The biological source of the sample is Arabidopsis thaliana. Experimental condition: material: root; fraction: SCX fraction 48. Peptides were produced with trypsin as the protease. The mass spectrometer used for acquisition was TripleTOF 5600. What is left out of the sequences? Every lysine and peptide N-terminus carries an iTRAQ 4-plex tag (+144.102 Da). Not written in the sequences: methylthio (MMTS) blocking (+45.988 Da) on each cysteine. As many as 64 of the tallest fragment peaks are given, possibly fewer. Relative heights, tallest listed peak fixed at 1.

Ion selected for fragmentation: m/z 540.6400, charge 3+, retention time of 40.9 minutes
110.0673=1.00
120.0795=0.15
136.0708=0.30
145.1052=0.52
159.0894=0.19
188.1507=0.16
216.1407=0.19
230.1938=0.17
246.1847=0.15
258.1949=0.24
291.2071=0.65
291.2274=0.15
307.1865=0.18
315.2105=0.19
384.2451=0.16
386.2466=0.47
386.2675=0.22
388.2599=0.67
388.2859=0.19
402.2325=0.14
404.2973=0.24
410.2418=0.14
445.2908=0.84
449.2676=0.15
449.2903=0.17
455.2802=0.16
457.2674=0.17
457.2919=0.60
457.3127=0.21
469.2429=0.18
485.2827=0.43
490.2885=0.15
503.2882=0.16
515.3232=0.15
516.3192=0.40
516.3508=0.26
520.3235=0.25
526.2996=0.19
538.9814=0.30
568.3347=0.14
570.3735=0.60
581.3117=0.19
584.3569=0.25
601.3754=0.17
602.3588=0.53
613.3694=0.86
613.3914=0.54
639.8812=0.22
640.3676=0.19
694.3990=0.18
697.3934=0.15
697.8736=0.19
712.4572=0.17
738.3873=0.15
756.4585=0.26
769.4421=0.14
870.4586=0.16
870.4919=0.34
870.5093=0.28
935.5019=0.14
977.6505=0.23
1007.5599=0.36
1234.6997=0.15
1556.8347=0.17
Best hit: LQAIWNHPAGPK, probability 80%; alternatively LQALWNHPAGPK, probability 10%
I/L variants: identical fragment masses.
Precursor neutral mass: 1618.898 Da
Peak assignments for the first candidate: y5 at 613.3694, y3 at 445.2908, y2 at 388.2599, b3 at 457.2919, b4 at 570.3735, b2 at 386.2466, y4 at 516.3192, b7 at 1007.5599, b6 at 870.4919, b5 at 756.4585, b1 at 258.1949, imm. W at 159.0894, y10 at 1234.6997